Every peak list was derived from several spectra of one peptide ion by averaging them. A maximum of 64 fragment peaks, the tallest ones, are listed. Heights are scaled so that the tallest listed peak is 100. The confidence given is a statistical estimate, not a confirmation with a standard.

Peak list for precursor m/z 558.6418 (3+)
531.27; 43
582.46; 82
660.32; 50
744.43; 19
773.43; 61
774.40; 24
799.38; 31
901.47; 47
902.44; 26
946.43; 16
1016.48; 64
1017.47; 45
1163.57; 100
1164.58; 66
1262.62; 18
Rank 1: GLGSPVFDKLEAELAK, 90%
Modified residues: none; Molecular formula: C76H124N18O24; Calculated monoisotopic mass: 1672.9036 Da; Share of listed intensity explained: 87%
Fragment matches:
- 531.27: y5
- 582.46: y10^2
- 660.32: y6
- 773.43: y7
- 774.40: y7 M+1
- 901.47: y8 or b9
- 1016.48: y9
- 1017.47: y9 M+1
- 1163.57: y10
- 1164.58: y10 M+1
- 1262.62: y11

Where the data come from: Origin (species): Zea mays. Fragmentation = HCD. Fragments were measured at unit resolution, so match them within 0.5 m/z.